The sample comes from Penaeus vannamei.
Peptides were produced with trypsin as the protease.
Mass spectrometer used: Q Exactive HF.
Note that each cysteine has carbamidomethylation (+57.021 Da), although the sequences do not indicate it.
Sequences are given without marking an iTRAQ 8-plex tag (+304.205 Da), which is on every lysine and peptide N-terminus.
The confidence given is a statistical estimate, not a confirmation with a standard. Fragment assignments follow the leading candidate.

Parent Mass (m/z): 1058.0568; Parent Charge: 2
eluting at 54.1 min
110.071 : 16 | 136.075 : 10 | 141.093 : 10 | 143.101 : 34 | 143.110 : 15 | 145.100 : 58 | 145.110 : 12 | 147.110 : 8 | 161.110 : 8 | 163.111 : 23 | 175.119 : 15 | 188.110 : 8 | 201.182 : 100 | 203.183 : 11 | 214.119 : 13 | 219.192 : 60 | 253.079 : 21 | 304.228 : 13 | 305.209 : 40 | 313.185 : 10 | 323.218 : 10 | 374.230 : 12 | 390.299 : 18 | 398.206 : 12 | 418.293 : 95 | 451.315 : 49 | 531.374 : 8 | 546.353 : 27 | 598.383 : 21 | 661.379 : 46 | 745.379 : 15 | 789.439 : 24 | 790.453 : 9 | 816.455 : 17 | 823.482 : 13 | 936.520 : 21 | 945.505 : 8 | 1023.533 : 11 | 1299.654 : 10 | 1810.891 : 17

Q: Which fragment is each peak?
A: 305.209 is cleaved tag, 390.299 is a1, 418.293 is b1, 451.315 is y1, 546.353 is b2, 598.383 is y2, 661.379 is b3, 789.439 is b4, 816.455 is y4, 936.520 is b5, 945.505 is y5, 1023.533 is b6, 1299.654 is b8

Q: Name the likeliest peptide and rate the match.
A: IQDQFSFESMFK
Probability: 0.99

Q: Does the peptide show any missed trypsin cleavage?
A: Count: 0.

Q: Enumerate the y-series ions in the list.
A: y1, y2, y4 and y5.

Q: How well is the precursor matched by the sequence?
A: The mass error is +1.1 ppm, as the calculated m/z is 1058.0557.